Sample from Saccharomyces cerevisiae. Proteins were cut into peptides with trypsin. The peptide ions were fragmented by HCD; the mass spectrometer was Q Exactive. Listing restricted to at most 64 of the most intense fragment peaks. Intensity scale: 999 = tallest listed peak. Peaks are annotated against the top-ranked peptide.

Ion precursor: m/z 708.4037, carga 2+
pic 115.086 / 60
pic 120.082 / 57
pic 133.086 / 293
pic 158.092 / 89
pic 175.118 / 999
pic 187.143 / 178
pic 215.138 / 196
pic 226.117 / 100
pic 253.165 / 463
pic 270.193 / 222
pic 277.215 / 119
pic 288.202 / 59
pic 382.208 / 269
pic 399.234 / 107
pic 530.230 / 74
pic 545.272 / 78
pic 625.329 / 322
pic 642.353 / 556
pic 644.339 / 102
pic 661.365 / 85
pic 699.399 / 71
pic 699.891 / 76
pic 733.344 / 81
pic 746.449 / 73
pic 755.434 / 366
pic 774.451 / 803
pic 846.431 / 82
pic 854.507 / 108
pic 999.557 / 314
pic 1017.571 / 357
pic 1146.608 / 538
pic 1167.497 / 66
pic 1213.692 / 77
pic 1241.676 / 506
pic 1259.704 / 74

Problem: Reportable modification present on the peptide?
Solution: Nope.

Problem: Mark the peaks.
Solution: y1 +R 175.118, y5 642.353, y6 +L 755.434, y7 +V 854.507, y8 +Y 1017.571, y9 +E 1146.608, b2 +LR 270.193, b3 +E 399.234, b5 +YV 661.365, b6 +L 774.451, b8 +PQ 999.557, b10 +LE 1241.676, y1-NH3 158.092, y5-NH3 625.329, b2-NH3 253.165, b3-NH3 382.208, b4-NH3 545.272, b5-NH3 644.339, a6 746.449, a10 1213.692, precursor-H2O^2 699.399, precursor-NH3^2 699.891, int. PQ 226.117

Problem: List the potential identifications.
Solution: {"LREYVLPQLER": "99%"}

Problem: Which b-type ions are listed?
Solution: b2, b3, b5, b6, b8 and b10.